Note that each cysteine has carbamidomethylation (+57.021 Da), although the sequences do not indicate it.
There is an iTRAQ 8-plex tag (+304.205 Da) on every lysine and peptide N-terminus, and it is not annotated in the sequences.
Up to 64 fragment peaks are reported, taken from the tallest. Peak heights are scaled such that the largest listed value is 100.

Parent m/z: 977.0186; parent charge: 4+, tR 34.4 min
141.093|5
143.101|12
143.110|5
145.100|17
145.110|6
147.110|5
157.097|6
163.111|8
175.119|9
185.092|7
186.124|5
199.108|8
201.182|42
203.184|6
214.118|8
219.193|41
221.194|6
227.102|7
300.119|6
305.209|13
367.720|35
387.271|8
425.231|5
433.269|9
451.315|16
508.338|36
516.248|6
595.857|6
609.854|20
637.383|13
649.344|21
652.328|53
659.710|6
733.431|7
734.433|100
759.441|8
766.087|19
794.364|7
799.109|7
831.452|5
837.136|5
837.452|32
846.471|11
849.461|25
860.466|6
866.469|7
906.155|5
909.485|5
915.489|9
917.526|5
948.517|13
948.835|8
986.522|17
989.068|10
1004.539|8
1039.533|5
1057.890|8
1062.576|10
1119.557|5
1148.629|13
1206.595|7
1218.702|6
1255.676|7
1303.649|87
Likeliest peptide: QTDKHPNKDFGDVN[+0.9840]SFVNVDPEGK
Certainty: more likely than not, 80%
Could also be: QTDKHPNKDFGDVNSFVNVDPEGK isolated at M+1 (less likely, 10%)
What each peak is under the best match: 451.315 y1 +K, 508.338 y2 +G, 637.383 y3 +E, 734.433 y4 +P, 367.720 y4++, 849.461 y5 +D, 425.231 y5++, 948.517 y6 +V, 1062.576 y7 +N, 433.269 b1 +Q, 649.344 b3 +TD, 1218.702 b5 +KH, 609.854 b5++, 989.068 b9++, 659.710 b9+++, 1148.629 b12++ +FGD, 766.087 b12+++, 799.109 b13+++ +V, 1255.676 b14++ +N[+0.9840], 837.452 b14+++, 866.469 b15+++ +S, 915.489 b16+++ +F, 986.522 b18+++ +VN, 1057.890 b20+++ +VD, 831.452 y5-H2O, 186.124 VN-CO internal, 199.108 PE-CO internal, 214.118 VN internal, 227.102 PE internal

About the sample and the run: The sample was sourced from Penaeus vannamei. Cleaved with trypsin. Instrument: Q Exactive HF.